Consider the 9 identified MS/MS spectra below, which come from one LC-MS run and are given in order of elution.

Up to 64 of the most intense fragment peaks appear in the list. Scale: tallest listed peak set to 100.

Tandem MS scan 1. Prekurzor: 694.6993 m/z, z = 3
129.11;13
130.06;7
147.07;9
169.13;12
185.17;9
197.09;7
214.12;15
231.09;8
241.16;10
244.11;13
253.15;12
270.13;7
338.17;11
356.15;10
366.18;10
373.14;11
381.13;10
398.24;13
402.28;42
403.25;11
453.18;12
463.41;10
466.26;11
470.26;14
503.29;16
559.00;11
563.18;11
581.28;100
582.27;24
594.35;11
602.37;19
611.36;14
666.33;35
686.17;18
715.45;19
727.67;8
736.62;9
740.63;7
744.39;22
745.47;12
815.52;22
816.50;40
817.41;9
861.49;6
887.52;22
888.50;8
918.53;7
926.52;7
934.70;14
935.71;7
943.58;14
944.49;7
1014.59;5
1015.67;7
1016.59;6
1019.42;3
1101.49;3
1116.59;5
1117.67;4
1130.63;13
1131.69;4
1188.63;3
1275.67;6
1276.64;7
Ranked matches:
1) VNPATQPVSSSAQATLQPGTK: 99%
Fragment annotation:
129.11;13 y1-H2O
130.06;7 none
147.07;9 y1
169.13;12 none
185.17;9 none
197.09;7 b2-NH3
214.12;15 b2
231.09;8 none
241.16;10 none
244.11;13 none
253.15;12 none
270.13;7 none
338.17;11 none
356.15;10 none
366.18;10 none
373.14;11 none
381.13;10 none
398.24;13 none
402.28;42 y4
403.25;11 y4 isotope
453.18;12 none
463.41;10 none
466.26;11 b5-NH3
470.26;14 none
503.29;16 none
559.00;11 none
563.18;11 none
581.28;100 none
582.27;24 none
594.35;11 b6-NH3
602.37;19 none
611.36;14 b6
666.33;35 none
686.17;18 none
715.45;19 none
727.67;8 none
736.62;9 y15 2+
740.63;7 none
744.39;22 y7
745.47;12 y7 isotope
815.52;22 y8
816.50;40 none
817.41;9 none
861.49;6 none
887.52;22 none
888.50;8 none
918.53;7 none
926.52;7 none
934.70;14 none
935.71;7 none
943.58;14 y9
944.49;7 y9 isotope
1014.59;5 y10
1015.67;7 none
1016.59;6 none
1019.42;3 none
1101.49;3 y11
1116.59;5 none
1117.67;4 none
1130.63;13 none
1131.69;4 none
1188.63;3 y12
1275.67;6 y13
1276.64;7 none

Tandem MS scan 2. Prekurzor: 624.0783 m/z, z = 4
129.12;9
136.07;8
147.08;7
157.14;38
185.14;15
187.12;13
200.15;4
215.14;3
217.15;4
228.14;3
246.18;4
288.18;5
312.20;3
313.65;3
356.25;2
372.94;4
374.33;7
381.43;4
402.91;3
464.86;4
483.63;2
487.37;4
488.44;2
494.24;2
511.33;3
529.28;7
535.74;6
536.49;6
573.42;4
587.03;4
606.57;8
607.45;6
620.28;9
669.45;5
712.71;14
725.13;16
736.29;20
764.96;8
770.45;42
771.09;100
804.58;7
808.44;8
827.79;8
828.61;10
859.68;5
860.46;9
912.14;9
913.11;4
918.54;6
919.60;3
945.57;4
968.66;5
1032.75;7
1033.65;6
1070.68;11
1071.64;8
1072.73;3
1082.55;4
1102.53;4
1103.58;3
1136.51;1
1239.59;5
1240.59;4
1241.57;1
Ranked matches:
1) ALCAEADRLQQSHPLSASQIQVK: 99%
Fragment annotation:
129.12;9 y1-H2O
136.07;8 none
147.08;7 y1
157.14;38 a2
185.14;15 b2
187.12;13 none
200.15;4 none
215.14;3 none
217.15;4 none
228.14;3 none
246.18;4 y2
288.18;5 b3
312.20;3 none
313.65;3 none
356.25;2 y3-H2O
372.94;4 none
374.33;7 y3
381.43;4 none
402.91;3 none
464.86;4 none
483.63;2 none
487.37;4 none
488.44;2 none
494.24;2 none
511.33;3 none
529.28;7 none
535.74;6 none
536.49;6 none
573.42;4 none
587.03;4 none
606.57;8 none
607.45;6 none
620.28;9 none
669.45;5 none
712.71;14 b13 2+ or y19 3+
725.13;16 none
736.29;20 y20 3+
764.96;8 none
770.45;42 y21 3+
771.09;100 none
804.58;7 none
808.44;8 none
827.79;8 none
828.61;10 none
859.68;5 none
860.46;9 y8
912.14;9 none
913.11;4 none
918.54;6 none
919.60;3 none
945.57;4 none
968.66;5 none
1032.75;7 none
1033.65;6 none
1070.68;11 y10
1071.64;8 none
1072.73;3 none
1082.55;4 none
1102.53;4 none
1103.58;3 none
1136.51;1 none
1239.59;5 none
1240.59;4 none
1241.57;1 none

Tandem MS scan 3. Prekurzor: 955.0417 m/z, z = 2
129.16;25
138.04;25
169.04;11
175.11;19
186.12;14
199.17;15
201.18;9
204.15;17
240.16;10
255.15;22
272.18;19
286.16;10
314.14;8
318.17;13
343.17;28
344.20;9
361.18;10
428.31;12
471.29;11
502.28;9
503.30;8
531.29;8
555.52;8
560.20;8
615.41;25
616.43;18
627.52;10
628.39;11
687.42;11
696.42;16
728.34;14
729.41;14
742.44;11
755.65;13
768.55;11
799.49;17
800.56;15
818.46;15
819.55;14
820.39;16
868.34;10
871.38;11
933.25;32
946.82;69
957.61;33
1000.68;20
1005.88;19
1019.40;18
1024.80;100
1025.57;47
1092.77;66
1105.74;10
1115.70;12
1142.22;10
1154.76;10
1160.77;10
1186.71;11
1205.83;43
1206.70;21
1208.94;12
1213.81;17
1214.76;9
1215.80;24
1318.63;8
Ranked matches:
1) GLFIQQLRPTQNLQPR: 90%
Fragment annotation:
129.16;25 none
138.04;25 none
169.04;11 none
175.11;19 y1
186.12;14 none
199.17;15 none
201.18;9 none
204.15;17 none
240.16;10 none
255.15;22 y2-NH3
272.18;19 y2
286.16;10 none
314.14;8 none
318.17;13 b3
343.17;28 none
344.20;9 none
361.18;10 none
428.31;12 none
471.29;11 none
502.28;9 none
503.30;8 none
531.29;8 a5
555.52;8 y9 2+
560.20;8 none
615.41;25 none
616.43;18 none
627.52;10 y5
628.39;11 none
687.42;11 b6
696.42;16 none
728.34;14 none
729.41;14 none
742.44;11 none
755.65;13 y6 or b13 2+
768.55;11 none
799.49;17 none
800.56;15 none
818.46;15 none
819.55;14 none
820.39;16 none
868.34;10 none
871.38;11 none
933.25;32 none
946.82;69 none
957.61;33 none
1000.68;20 none
1005.88;19 none
1019.40;18 none
1024.80;100 none
1025.57;47 none
1092.77;66 none
1105.74;10 none
1115.70;12 none
1142.22;10 none
1154.76;10 b10
1160.77;10 none
1186.71;11 none
1205.83;43 none
1206.70;21 none
1208.94;12 none
1213.81;17 none
1214.76;9 none
1215.80;24 none
1318.63;8 none

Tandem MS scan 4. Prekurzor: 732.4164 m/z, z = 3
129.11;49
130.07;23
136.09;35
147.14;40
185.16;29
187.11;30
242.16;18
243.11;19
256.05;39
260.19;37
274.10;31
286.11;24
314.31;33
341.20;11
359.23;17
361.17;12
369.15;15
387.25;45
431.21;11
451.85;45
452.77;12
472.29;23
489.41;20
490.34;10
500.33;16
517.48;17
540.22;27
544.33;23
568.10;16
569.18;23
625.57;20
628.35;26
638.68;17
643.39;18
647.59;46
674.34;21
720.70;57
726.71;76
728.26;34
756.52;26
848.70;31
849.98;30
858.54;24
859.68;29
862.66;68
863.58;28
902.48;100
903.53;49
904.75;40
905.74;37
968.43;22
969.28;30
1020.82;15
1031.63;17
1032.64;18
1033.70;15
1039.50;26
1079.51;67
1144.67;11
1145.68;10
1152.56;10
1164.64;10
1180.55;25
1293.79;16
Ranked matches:
1) GSELLKKPPTLEPSMDIVLK: 99%
Fragment annotation:
129.11;49 y1-H2O
130.07;23 none
136.09;35 none
147.14;40 y1
185.16;29 none
187.11;30 none
242.16;18 y2-H2O
243.11;19 y2-NH3
256.05;39 b3-H2O
260.19;37 y2
274.10;31 b3
286.11;24 none
314.31;33 none
341.20;11 y3-H2O
359.23;17 y3
361.17;12 none
369.15;15 b4-H2O
387.25;45 b4
431.21;11 none
451.85;45 y8 2+
452.77;12 none
472.29;23 y4 or a5
489.41;20 none
490.34;10 none
500.33;16 b5
517.48;17 b10-H2O 2+ or y14-H2O 3+
540.22;27 none
544.33;23 none
568.10;16 none
569.18;23 none
625.57;20 none
628.35;26 b6
638.68;17 none
643.39;18 none
647.59;46 b12 2+
674.34;21 none
720.70;57 y13 2+
726.71;76 prec-H2O 3+
728.26;34 none
756.52;26 b7
848.70;31 y15 2+
849.98;30 none
858.54;24 none
859.68;29 none
862.66;68 b16 2+
863.58;28 none
902.48;100 y8
903.53;49 y8 isotope
904.75;40 none
905.74;37 none
968.43;22 b18 2+
969.28;30 none
1020.82;15 none
1031.63;17 y9
1032.64;18 none
1033.70;15 none
1039.50;26 none
1079.51;67 none
1144.67;11 y10
1145.68;10 y10 isotope
1152.56;10 none
1164.64;10 b11
1180.55;25 none
1293.79;16 b12

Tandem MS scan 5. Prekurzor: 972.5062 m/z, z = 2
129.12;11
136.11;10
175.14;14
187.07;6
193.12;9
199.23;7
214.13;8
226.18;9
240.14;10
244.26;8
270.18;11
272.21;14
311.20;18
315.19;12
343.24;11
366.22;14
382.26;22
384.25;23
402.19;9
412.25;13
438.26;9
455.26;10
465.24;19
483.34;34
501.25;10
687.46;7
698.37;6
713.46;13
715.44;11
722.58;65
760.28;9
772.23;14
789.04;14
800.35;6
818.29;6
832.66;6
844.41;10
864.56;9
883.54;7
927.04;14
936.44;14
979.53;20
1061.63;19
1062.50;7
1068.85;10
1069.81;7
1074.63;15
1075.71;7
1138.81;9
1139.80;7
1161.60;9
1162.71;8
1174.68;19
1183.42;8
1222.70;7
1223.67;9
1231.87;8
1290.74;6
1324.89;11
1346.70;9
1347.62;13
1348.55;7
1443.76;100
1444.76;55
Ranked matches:
1) AAATSVPGDLSGTETNLLAR: 90%
Fragment annotation:
129.12;11 none
136.11;10 none
175.14;14 y1
187.07;6 none
193.12;9 none
199.23;7 none
214.13;8 b3
226.18;9 none
240.14;10 none
244.26;8 none
270.18;11 none
272.21;14 none
311.20;18 none
315.19;12 b4
343.24;11 none
366.22;14 none
382.26;22 none
384.25;23 b5-H2O
402.19;9 b5
412.25;13 none
438.26;9 none
455.26;10 y4-NH3
465.24;19 none
483.34;34 b6-H2O
501.25;10 b6
687.46;7 y6
698.37;6 none
713.46;13 y14-H2O 2+
715.44;11 none
722.58;65 y14 2+
760.28;9 none
772.23;14 y15 2+
789.04;14 none
800.35;6 none
818.29;6 none
832.66;6 none
844.41;10 none
864.56;9 none
883.54;7 b10
927.04;14 none
936.44;14 none
979.53;20 none
1061.63;19 y10
1062.50;7 y10 isotope
1068.85;10 none
1069.81;7 none
1074.63;15 none
1075.71;7 none
1138.81;9 none
1139.80;7 none
1161.60;9 none
1162.71;8 none
1174.68;19 y11
1183.42;8 none
1222.70;7 none
1223.67;9 none
1231.87;8 none
1290.74;6 none
1324.89;11 none
1346.70;9 y13
1347.62;13 none
1348.55;7 none
1443.76;100 y14
1444.76;55 y14 isotope

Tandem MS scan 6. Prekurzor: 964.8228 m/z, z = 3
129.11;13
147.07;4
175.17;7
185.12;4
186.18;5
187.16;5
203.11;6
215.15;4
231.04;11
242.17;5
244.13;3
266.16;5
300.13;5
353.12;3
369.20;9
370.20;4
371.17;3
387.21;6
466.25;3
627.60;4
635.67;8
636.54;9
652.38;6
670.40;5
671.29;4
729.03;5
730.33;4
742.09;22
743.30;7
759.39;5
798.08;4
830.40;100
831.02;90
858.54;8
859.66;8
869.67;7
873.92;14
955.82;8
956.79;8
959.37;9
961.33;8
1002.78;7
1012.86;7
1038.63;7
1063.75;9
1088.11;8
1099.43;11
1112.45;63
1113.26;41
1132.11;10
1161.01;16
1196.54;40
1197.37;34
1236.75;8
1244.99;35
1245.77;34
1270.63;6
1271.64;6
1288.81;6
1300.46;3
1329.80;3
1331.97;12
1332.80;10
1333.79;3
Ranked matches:
1) TESSPPAPPISLGSDRLSPAAMNEQALR: 90%
Fragment annotation:
129.11;13 none
147.07;4 none
175.17;7 y1
185.12;4 none
186.18;5 none
187.16;5 none
203.11;6 none
215.15;4 none
231.04;11 b2
242.17;5 none
244.13;3 y4 2+
266.16;5 none
300.13;5 none
353.12;3 none
369.20;9 none
370.20;4 none
371.17;3 none
387.21;6 b4-H2O
466.25;3 none
627.60;4 none
635.67;8 none
636.54;9 none
652.38;6 none
670.40;5 b7
671.29;4 none
729.03;5 y13 2+
730.33;4 y6
742.09;22 y21 3+
743.30;7 none
759.39;5 none
798.08;4 none
830.40;100 y15 2+ or y24 3+
831.02;90 none
858.54;8 y16 2+
859.66;8 none
869.67;7 none
873.92;14 none
955.82;8 none
956.79;8 none
959.37;9 none
961.33;8 none
1002.78;7 none
1012.86;7 none
1038.63;7 none
1063.75;9 y20 2+
1088.11;8 none
1099.43;11 none
1112.45;63 y21 2+
1113.26;41 none
1132.11;10 none
1161.01;16 none
1196.54;40 y23 2+
1197.37;34 none
1236.75;8 none
1244.99;35 y24 2+
1245.77;34 none
1270.63;6 none
1271.64;6 none
1288.81;6 none
1300.46;3 none
1329.80;3 none
1331.97;12 y26 2+
1332.80;10 none
1333.79;3 none

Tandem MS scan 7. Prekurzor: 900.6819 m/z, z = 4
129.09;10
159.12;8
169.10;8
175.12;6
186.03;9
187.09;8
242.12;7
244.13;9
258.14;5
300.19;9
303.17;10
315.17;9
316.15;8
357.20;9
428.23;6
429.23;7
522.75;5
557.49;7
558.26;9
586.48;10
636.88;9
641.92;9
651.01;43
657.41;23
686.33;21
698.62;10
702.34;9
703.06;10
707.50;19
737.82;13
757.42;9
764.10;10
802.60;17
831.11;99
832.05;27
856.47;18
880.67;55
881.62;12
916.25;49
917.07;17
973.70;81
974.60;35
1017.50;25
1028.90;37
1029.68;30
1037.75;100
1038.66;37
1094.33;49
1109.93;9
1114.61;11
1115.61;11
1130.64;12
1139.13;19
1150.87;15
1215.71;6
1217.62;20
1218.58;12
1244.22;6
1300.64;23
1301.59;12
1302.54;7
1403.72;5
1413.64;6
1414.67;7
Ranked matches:
1) GQGGEEKAVEEGELLQDAVGEAWSLGSSEPKEQR: 99%
Fragment annotation:
129.09;10 none
159.12;8 immonium W
169.10;8 b2-NH3
175.12;6 y1
186.03;9 b2
187.09;8 none
242.12;7 none
244.13;9 none
258.14;5 none
300.19;9 b4
303.17;10 y2
315.17;9 none
316.15;8 none
357.20;9 none
428.23;6 none
429.23;7 b5
522.75;5 none
557.49;7 none
558.26;9 b6
586.48;10 b12 2+
636.88;9 none
641.92;9 none
651.01;43 b13 2+
657.41;23 y5
686.33;21 b7
698.62;10 none
702.34;9 y12 2+
703.06;10 none
707.50;19 b14 2+
737.82;13 y13 2+
757.42;9 b8
764.10;10 b15 2+
802.60;17 y14 2+
831.11;99 y15 2+
832.05;27 none
856.47;18 b9
880.67;55 y16 2+
881.62;12 none
916.25;49 y17 2+
917.07;17 none
973.70;81 y18 2+
974.60;35 none
1017.50;25 y9
1028.90;37 none
1029.68;30 none
1037.75;100 y19 2+
1038.66;37 none
1094.33;49 y20 2+
1109.93;9 none
1114.61;11 b11
1115.61;11 none
1130.64;12 y10
1139.13;19 y32 3+
1150.87;15 y21 2+
1215.71;6 none
1217.62;20 y11
1218.58;12 y11 isotope
1244.22;6 none
1300.64;23 b13
1301.59;12 b13 isotope
1302.54;7 none
1403.72;5 y12
1413.64;6 b14
1414.67;7 b14 isotope

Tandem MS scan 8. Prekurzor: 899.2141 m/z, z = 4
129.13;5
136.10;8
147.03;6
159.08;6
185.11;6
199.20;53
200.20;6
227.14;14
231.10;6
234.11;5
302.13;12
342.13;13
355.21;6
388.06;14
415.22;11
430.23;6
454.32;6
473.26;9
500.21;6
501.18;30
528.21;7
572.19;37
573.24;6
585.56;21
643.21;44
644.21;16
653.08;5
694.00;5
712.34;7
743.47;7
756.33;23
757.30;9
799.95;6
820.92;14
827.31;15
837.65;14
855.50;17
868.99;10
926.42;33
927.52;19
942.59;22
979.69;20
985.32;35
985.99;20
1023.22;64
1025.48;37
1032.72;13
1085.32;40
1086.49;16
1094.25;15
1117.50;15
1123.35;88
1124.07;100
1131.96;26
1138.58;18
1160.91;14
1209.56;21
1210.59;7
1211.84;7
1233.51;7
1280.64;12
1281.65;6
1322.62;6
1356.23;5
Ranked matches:
1) LIDWLEDAESHLDSELEISNDPDKIKLQLSK: 99%
Fragment annotation:
129.13;5 y1-H2O
136.10;8 none
147.03;6 y1
159.08;6 immonium W
185.11;6 none
199.20;53 a2
200.20;6 none
227.14;14 b2
231.10;6 none
234.11;5 y2
302.13;12 none
342.13;13 b3
355.21;6 none
388.06;14 none
415.22;11 y7 2+
430.23;6 none
454.32;6 none
473.26;9 none
500.21;6 a4
501.18;30 none
528.21;7 b4
572.19;37 none
573.24;6 none
585.56;21 y10 2+
643.21;44 y11 2+
644.21;16 none
653.08;5 none
694.00;5 none
712.34;7 none
743.47;7 y13 2+
756.33;23 none
757.30;9 none
799.95;6 y14 2+
820.92;14 none
827.31;15 none
837.65;14 none
855.50;17 y15-H2O 2+
868.99;10 none
926.42;33 none
927.52;19 none
942.59;22 y25 3+
979.69;20 none
985.32;35 none
985.99;20 y17 2+
1023.22;64 y27 3+
1025.48;37 none
1032.72;13 none
1085.32;40 b9 or y28 3+
1086.49;16 none
1094.25;15 none
1117.50;15 none
1123.35;88 y29 3+
1124.07;100 none
1131.96;26 none
1138.58;18 none
1160.91;14 none
1209.56;21 none
1210.59;7 none
1211.84;7 y21 2+
1233.51;7 none
1280.64;12 none
1281.65;6 none
1322.62;6 none
1356.23;5 none

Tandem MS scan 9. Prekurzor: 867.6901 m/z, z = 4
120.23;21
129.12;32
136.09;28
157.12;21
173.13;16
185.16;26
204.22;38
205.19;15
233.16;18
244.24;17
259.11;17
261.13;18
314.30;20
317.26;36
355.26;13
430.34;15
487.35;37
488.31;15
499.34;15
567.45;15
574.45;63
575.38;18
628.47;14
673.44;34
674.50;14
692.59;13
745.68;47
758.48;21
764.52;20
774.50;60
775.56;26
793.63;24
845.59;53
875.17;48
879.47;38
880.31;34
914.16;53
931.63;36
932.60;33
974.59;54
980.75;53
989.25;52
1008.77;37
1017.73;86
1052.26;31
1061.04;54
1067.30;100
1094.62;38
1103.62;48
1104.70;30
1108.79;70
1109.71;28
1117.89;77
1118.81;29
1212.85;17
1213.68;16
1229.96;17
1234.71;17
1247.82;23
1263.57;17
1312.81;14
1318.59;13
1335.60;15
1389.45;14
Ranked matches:
1) GKNEDIDRVPFLNSYIDGVTMEEATVSGILGK: 99%
Fragment annotation:
120.23;21 immonium F
129.12;32 y1-H2O
136.09;28 immonium Y
157.12;21 none
173.13;16 none
185.16;26 none
204.22;38 y2
205.19;15 none
233.16;18 none
244.24;17 y5 2+
259.11;17 none
261.13;18 none
314.30;20 none
317.26;36 y3
355.26;13 none
430.34;15 y4
487.35;37 y5
488.31;15 y5 isotope
499.34;15 none
567.45;15 none
574.45;63 y6
575.38;18 y6 isotope
628.47;14 none
673.44;34 y7
674.50;14 y7 isotope
692.59;13 none
745.68;47 b20 3+
758.48;21 none
764.52;20 none
774.50;60 y8
775.56;26 y8 isotope
793.63;24 b14 2+
845.59;53 y9
875.17;48 b15 2+ or b23 3+
879.47;38 none
880.31;34 none
914.16;53 none
931.63;36 b16 2+
932.60;33 none
974.59;54 y10
980.75;53 none
989.25;52 b17 2+
1008.77;37 b18-H2O 2+
1017.73;86 b18 2+
1052.26;31 none
1061.04;54 none
1067.30;100 b19 2+
1094.62;38 none
1103.62;48 y11
1104.70;30 y11 isotope
1108.79;70 b20-H2O 2+
1109.71;28 none
1117.89;77 b20 2+
1118.81;29 none
1212.85;17 none
1213.68;16 none
1229.96;17 none
1234.71;17 y12
1247.82;23 b22 2+
1263.57;17 none
1312.81;14 none
1318.59;13 y13-NH3
1335.60;15 y13
1389.45;14 none

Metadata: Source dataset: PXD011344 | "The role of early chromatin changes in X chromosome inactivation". Taxonomy: Mus musculus. The sample: strain: TX1072 female embryonic stem cell line or derived clone; material: embryonic stem cell nuclear extract; extract: anti-FLAG immunoprecipitation, on-bead digest. Proteolysis: trypsin. Recorded with HCD fragmentation (instrument: Orbitrap Fusion). MS2 resolution: low (0.5 m/z tolerance).